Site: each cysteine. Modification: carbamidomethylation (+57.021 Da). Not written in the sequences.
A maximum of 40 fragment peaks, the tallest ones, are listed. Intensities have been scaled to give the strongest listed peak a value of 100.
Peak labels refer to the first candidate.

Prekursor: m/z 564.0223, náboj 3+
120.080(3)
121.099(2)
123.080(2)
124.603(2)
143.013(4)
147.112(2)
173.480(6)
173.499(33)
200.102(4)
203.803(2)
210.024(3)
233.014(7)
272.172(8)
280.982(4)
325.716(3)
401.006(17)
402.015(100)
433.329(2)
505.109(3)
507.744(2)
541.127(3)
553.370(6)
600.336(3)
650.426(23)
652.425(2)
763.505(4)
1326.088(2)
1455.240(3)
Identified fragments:
147.112 → y(1)
553.370 → y(5)
650.426 → y(6)
325.716 → y(6)(2+)
763.505 → y(7)
200.102 → b(2)
600.336 → b(6)
Shortlist:
  AQVSTLLTLLPPPVLK, probability 0.90
Calculated monoisotopic mass: 1689.0440 Da
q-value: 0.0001
Organism: Mus musculus
Precursor neutral mass: 1689.045 Da
Order not fixed by the main ion series: A1-Q2, V3-L6, L7-L9, P12-L15

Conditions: Sample species: Mus musculus. Peptides were generated by digestion with trypsin. Instrument = Orbitrap Fusion Lumos; fragmentation = HCD.